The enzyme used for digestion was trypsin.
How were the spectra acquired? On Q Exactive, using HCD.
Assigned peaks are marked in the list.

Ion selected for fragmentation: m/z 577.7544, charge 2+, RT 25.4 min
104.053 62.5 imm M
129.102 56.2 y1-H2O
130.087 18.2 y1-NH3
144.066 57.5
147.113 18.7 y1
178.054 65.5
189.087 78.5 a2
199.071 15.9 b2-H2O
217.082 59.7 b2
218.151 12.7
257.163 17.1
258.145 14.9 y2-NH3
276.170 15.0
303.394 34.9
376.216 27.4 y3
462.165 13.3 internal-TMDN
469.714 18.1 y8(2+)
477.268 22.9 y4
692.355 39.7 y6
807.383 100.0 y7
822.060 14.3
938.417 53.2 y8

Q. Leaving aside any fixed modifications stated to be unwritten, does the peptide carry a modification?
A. No.

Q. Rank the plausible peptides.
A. DTMDNTTTQK (firm, 99%)

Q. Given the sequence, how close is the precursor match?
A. Calculation gives m/z 577.7533, hence an error of +1.8 ppm.